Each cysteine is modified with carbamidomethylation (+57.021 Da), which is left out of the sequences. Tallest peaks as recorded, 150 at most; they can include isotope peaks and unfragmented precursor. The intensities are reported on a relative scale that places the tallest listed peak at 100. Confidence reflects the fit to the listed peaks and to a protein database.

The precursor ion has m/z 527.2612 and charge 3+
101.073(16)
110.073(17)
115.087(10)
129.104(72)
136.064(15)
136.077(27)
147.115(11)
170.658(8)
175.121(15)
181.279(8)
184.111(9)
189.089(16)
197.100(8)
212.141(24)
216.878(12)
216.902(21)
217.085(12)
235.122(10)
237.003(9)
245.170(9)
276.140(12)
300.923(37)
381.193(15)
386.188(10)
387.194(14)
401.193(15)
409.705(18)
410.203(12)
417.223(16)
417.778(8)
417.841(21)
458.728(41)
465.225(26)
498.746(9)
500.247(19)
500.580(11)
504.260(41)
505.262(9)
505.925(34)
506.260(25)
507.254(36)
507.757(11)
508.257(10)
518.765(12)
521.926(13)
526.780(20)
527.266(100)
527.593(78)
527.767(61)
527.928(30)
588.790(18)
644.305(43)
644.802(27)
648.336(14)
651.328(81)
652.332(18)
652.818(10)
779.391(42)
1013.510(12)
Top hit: M(ox)KQYPHQFSGGQR
Assignment confidence: 0.99
Modified residues: oxidation on M1
Formula: C68H102N22O20S
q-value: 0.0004
Measured neutral mass: 1578.762 Da
Order taken from the database: M1-K2, G10-Q12
Identified fragments: 175.121 [y1], 417.223 [y4], 504.260 [y5], 651.328 [y6], 779.391 [y7], 458.728 [y8++], 1013.510 [y9], 507.254 [y9++], 588.790 [y10++], 652.818 [y11++], 276.140 [b2], 401.193 [b6++], 465.225 [b7++], 381.193 [y7-H2O++], 498.746 [y9-NH3++], 644.305 [y11-NH3++], 212.141 [b2-CH4SO], 386.188 [b3-H2O], 505.925 [p-CH4SO+++], 235.122 [internal PH], 101.073 [immonium Q], 110.073 [immonium H], 136.077 [immonium Y], 505.262 [y5 isotope], 506.260 [p-CH4SO+++ isotope], 507.757 [y9++ isotope], 508.257 [y9++ 2nd isotope], 644.802 [y11-NH3++ isotope], 652.332 [y6 isotope]

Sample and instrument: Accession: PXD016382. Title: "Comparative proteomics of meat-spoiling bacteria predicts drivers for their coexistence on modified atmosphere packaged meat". Sample details: material: bacterial cells; medium: meat simulation medium; time: exponential growth phase. The protease here was trypsin. Note that the data were acquired on Q Exactive HF-X with HCD fragmentation.